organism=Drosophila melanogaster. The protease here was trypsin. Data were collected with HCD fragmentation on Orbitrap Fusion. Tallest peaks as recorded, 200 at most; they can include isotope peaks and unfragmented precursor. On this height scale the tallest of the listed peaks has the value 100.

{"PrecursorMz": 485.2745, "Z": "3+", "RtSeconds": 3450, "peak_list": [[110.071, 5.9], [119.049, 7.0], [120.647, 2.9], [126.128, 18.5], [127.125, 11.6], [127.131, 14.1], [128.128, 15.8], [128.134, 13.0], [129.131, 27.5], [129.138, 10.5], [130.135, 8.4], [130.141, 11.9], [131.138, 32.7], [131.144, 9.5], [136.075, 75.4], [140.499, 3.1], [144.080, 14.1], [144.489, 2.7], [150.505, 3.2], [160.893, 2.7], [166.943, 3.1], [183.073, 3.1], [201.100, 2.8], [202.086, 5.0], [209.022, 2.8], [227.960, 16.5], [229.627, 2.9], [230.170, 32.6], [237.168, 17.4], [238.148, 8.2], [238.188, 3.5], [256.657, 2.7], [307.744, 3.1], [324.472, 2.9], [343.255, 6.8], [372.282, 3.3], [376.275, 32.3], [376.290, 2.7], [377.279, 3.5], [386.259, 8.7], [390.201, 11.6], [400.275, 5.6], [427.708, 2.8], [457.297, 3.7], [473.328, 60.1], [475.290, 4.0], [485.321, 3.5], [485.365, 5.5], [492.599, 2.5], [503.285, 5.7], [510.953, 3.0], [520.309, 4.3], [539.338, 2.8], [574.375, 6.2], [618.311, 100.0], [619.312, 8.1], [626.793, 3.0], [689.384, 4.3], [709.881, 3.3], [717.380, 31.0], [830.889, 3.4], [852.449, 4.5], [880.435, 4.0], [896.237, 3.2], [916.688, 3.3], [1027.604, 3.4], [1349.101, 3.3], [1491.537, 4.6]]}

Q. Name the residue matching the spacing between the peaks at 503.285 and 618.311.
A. The two peaks differ by 115.026; this matches aspartate (D), residue mass 115.027.

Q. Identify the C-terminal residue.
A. It is lysine (K).

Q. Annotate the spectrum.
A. {"376.275": "y1", "473.328": "y2", "237.168": "y2²⁺", "574.375": "y3", "390.201": "b1", "503.285": "b2", "618.311": "b3", "717.380": "b4", "880.435": "b5", "475.290": "a2", "689.384": "a4", "852.449": "a5", "136.075": "imm. Y", "230.170": "whole tag", "126.128": "reporter", "127.125": "reporter", "127.131": "reporter", "128.128": "reporter", "128.134": "reporter", "129.131": "reporter", "129.138": "reporter", "130.135": "reporter", "130.141": "reporter", "131.138": "reporter", "131.144": "reporter", "377.279": "y1 iso1", "619.312": "b3 iso1"}

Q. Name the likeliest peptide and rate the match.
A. [+229.1629]-C[+57.0215]IDVYTPK[+229.1629]
Reliability: 99%

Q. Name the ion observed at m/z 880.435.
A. Ion: b5. m/z: 880.435. Corresponds to the first 5 residues (CIDVY), charge 1+.